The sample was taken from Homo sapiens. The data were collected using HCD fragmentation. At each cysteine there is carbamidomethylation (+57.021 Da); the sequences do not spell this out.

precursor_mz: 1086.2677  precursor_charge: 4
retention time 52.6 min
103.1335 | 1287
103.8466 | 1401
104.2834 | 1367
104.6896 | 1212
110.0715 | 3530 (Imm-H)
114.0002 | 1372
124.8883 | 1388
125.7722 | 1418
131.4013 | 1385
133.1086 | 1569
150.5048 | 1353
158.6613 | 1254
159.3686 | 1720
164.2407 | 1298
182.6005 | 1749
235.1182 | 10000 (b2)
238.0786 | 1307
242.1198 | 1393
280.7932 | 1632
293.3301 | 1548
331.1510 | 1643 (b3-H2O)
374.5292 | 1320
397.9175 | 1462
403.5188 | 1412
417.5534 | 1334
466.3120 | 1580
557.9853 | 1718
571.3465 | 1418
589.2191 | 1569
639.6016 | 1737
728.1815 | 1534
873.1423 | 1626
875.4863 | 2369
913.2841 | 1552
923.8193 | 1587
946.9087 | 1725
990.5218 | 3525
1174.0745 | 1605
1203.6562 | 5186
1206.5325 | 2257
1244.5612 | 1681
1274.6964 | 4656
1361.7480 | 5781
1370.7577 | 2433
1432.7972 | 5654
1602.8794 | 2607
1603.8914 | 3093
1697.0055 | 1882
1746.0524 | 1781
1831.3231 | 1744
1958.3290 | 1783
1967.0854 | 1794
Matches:
1. HPNSPLDEENLTQENQDRGTHVDLGLASANVDFAFSLYK (0.60)